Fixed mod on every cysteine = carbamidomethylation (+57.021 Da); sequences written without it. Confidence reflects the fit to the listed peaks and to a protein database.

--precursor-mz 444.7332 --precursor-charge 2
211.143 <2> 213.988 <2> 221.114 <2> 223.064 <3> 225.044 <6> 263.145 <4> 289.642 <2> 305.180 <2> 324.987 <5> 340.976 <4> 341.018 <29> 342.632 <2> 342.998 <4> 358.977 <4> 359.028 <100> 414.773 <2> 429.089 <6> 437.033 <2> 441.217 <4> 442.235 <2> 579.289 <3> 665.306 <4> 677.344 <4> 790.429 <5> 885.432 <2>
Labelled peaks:
- 442.24: b4+
- 579.29: b5+ +H
Peptide: KDTPHYK [85%]
Monoisotopic mass: 887.4501 Da
Mass error: +1.9 ppm
Explained intensity: 3%
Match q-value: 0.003
Protein match: Protein scribble homolog (SCRIB, Q14160)
Protein positions: 605-611
Measured neutral mass: 887.452 Da
Order taken from the database: K1-P4, Y6-K7

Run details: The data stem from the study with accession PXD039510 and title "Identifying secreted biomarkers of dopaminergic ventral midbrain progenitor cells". The sample derives from Homo sapiens. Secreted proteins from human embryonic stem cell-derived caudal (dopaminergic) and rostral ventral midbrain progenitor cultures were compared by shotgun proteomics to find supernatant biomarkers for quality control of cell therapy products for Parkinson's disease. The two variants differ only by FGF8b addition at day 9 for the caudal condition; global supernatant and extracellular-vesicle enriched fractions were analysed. Sample conditions: method: label-free LC-MS/MS, Q Exactive HF-X. Proteolysis: trypsin. The experiment used HCD for fragmentation.